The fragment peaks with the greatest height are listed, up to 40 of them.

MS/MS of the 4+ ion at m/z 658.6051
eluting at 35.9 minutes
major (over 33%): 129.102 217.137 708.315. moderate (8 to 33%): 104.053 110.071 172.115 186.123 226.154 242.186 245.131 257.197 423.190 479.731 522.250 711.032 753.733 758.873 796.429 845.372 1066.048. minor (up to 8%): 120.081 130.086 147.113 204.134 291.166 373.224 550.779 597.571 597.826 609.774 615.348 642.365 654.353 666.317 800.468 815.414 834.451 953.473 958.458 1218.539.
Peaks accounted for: y1+ at 147.113, y2+ at 204.134, y3+ at 291.166, y6+ at 522.250, y8+ at 708.315, y9+ at 845.372, y9++ at 423.190, y10+ at 958.458, y10++ at 479.731, y12+ at 1218.539, y12++ at 609.774, y13++ at 666.317, y15++ at 758.873, y16++ at 815.414, y18++ at 953.473, y20++ at 1066.048, y20+++ at 711.032, y21+++ at 753.733, y22+++ at 796.429, y22++++ at 597.571, b2+ at 245.131, b3+ at 373.224, y1-H2O+ at 129.102, y1-NH3+ at 130.086, y2-H2O+ at 186.123, a2+ at 217.137, p-NH3++++ at 654.353, internal KP at 226.154, internal LK at 242.186, internal KK at 257.197, internal PKFEL at 615.348, immonium M at 104.053, immonium H at 110.071, immonium F at 120.081, y22++++ M+1 at 597.826
Putative peptide: MLKKPKFELGKLMELHGEGSSSGK (99%)
Modifications: none | Chemical formula: C116H195N31O34S2 | Explained intensity: 94% | Protein: Small ribosomal subunit protein eS1 (RPS3A, P61247)

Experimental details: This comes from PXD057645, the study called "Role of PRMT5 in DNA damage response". The sample under study is from Homo sapiens. The protein sample was treated with trypsin for digestion. Mass spectrometer Orbitrap Exploris 240, fragmentation HCD.